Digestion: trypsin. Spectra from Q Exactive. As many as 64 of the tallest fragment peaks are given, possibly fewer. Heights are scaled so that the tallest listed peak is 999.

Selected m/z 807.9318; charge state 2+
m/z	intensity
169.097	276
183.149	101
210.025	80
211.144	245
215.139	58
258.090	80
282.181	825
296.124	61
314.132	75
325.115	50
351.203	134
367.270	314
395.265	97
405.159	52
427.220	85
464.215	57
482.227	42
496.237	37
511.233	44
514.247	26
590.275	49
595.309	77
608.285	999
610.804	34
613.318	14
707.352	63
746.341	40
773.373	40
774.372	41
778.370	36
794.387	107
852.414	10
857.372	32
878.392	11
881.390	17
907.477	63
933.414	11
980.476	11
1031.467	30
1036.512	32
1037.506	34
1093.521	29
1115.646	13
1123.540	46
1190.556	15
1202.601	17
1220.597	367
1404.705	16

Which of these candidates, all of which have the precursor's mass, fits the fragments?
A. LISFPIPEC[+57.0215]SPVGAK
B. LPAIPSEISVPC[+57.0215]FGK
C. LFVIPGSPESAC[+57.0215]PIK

B, i.e. LPAIPSEISVPC[+57.0215]FGK. Matched b and y ion counts: 0 for A, 14 for B and 0 for C.

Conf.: 99%
Annotated peaks: 169.097 is int(PA) | 183.149 is a_2 | 211.144 is b_2 | 258.090 is int(PC[+57.0215]) | 282.181 is b_3 | 296.124 is int(PSE-H2O) | 314.132 is int(PSE) | 351.203 is y_3 | 367.270 is a_4 | 395.265 is b_4 | 405.159 is int(PC[+57.0215]F) | 427.220 is int(IPSE) | 511.233 is y_4 | 514.247 is int(PSEIS) | 595.309 is int(PAIPSE) | 608.285 is y_5 | 610.804 is y_11++ | 613.318 is int(PSEISV) | 707.352 is y_6 | 794.387 is y_7 | 907.477 is y_8 | 1036.512 is y_9 | 1123.540 is y_10 | 1220.597 is y_11 | 1404.705 is y_13